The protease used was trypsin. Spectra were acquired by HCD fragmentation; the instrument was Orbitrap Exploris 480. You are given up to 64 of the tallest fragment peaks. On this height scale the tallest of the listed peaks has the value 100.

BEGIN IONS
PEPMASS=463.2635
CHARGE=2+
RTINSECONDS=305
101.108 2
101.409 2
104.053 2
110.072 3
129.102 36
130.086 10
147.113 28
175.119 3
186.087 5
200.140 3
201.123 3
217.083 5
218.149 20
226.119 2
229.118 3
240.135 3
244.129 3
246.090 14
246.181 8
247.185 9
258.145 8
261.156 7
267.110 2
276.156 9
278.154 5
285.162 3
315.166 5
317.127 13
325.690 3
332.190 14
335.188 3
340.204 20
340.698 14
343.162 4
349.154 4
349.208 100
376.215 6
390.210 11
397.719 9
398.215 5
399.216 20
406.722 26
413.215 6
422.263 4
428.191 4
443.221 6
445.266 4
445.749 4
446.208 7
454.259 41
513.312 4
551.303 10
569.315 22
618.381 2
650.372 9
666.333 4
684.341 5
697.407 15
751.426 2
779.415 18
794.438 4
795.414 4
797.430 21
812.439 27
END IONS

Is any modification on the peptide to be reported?
No, nothing to report.

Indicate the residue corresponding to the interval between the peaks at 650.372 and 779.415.
For a gap of 129.043, the match is glutamate (E), with residue mass 129.043.

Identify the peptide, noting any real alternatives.
IDKRHEK
Assignment confidence: confident

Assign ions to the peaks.
immonium K = 101.108 | immonium H = 110.072 | y1-H2O = 129.102 | y1-NH3 = 130.086 | y1 = 147.113 | a2 = 201.123 | b2 = 229.118 | internal DK = 244.129 | y2-H2O = 258.145 | internal HE = 267.110 | y2 = 276.156 | y4++ = 285.162 | b5++ = 325.690 | y5-H2O++ = 340.204 | y5-NH3++ = 340.698 | y5++ = 349.208 | b6++ = 390.210 | y6-H2O++ = 397.719 | y6++ = 406.722 | y3 = 413.215 | internal KRH = 422.263 | p-H2O++ = 454.259 | b4 = 513.312 | y4-H2O = 551.303 | y4 = 569.315 | b5 = 650.372 | y5 = 697.407 | b6 = 779.415 | y6-NH3 = 795.414 | y6 = 812.439

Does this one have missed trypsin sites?
2 in total, after K3 and R4.

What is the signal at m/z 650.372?
The identity of the m/z 650.372 peak is b5: the first 5 residues (IDKRH), charge 1+.

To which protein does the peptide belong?
Carboxyl transferase (Amuc_0201, B2UM96), residues 27 to 33.